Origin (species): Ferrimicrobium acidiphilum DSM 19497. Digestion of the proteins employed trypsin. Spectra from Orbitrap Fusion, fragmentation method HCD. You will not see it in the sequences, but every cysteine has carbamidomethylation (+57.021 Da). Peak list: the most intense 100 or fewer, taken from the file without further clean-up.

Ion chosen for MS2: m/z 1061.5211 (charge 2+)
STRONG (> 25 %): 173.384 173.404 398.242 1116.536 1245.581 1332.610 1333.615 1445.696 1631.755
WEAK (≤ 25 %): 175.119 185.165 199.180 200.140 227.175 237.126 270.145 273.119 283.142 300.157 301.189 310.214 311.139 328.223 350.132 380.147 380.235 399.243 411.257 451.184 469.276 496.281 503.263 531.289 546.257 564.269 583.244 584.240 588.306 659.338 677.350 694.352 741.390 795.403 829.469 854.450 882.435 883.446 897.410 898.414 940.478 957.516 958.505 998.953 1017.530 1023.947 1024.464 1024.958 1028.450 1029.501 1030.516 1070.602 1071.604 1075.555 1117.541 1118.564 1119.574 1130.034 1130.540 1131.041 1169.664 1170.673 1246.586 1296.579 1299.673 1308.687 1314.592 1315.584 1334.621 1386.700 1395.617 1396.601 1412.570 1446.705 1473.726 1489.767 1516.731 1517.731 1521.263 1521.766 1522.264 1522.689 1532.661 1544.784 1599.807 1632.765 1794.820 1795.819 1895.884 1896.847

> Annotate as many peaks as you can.
  175.119 y1
  531.289 y4
  694.352 y5
  795.403 y6
  882.435 y7
  1029.501 y8
  1116.536 y9
  1245.581 y10
  1332.610 y11
  1445.696 y12
  1516.731 y13
  1631.755 y14
  1794.820 y15
  1895.884 y16
  227.175 b2
  328.223 b3
  677.350 b6
  1314.592 y11-H2O
  310.214 b3-H2O
  588.306 b5-H2O
  659.338 b6-H2O
  199.180 a2
  300.157 int(DAL)
  350.132 int(YDA)
  380.147 int(TYD)
  451.184 int(TYDA)
  883.446 y7 iso1
  1117.541 y9 iso1
  1246.586 y10 iso1
  1333.615 y11 iso1
  1334.621 y11 iso2
  1446.705 y12 iso1
  1517.731 y13 iso1
  1632.765 y14 iso1
  1795.819 y15 iso1

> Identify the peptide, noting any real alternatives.
ILTYDALSESFSTYNLER
Probability correct: 99%

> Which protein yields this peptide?
Putative adenylyltransferase/sulfurtransferase MoeZ (moeZ, A0A0D8FYZ0), residues 341 to 358.

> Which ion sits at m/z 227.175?
The signal at m/z 227.175 is annotated b2: the first 2 residues (IL), charge 1+.

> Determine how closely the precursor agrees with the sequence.
Against the calculated m/z of 1061.5206, the error is +0.5 ppm.

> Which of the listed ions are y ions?
y1, y4, y5, y6, y7, y8, y9, y10, y11, y12, y13, y14, y15 and y16.